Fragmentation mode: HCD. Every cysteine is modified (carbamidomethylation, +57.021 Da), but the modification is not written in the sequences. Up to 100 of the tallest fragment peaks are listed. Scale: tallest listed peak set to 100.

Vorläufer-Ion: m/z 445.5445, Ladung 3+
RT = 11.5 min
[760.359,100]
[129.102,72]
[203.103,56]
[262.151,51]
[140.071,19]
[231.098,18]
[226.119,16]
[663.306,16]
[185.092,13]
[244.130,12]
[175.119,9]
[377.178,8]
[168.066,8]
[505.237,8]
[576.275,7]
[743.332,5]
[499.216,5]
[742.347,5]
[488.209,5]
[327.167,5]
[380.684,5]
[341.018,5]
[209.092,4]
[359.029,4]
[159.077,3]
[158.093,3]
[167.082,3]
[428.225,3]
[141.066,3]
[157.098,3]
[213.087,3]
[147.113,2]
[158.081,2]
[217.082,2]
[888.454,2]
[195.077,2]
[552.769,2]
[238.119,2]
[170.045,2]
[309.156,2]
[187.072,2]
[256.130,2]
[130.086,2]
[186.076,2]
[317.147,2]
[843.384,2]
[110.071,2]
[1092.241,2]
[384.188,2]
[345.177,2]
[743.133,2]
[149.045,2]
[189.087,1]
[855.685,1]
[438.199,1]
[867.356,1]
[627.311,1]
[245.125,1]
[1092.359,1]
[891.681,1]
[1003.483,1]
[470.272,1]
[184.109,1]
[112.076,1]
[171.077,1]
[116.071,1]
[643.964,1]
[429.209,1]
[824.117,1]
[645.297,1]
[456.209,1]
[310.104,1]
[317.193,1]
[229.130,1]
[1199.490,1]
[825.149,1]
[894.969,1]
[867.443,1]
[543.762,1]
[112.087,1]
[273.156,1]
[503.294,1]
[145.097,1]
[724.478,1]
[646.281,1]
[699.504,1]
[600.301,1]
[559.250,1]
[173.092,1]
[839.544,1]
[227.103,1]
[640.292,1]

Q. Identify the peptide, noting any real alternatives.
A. TETDKPSAQDSR 99%

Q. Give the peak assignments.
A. 112.087 is imm. R-NH3, 141.066 is SA-H2O internal, 157.098 is PS-CO internal, 158.093 is y1-NH3+, 159.077 is SA internal, 167.082 is PS-H2O internal, 175.119 is y1+, 185.092 is PS internal, 189.087 is TD-CO internal, 203.103 is a2+, 213.087 is b2-H2O+, 217.082 is TD internal, 231.098 is b2+, 238.119 is PSA-H2O internal, 244.130 is DK internal, 245.125 is y2-NH3+, 256.130 is PSA internal, 262.151 is y2+, 327.167 is TDK-H2O internal, 345.177 is TDK internal, 377.178 is y3+, 380.684 is y7++, 384.188 is PSAQ internal, 488.209 is y4-NH3+, 499.216 is PSAQD internal, 505.237 is y4+, 543.762 is y10-H2O++, 552.769 is y10++, 559.250 is y5-NH3+, 576.275 is y5+, 645.297 is y6-H2O+, 646.281 is y6-NH3+, 663.306 is y6+, 742.347 is y7-H2O+, 743.332 is y7-NH3+, 760.359 is y7+, 888.454 is y8+, 1003.483 is y9+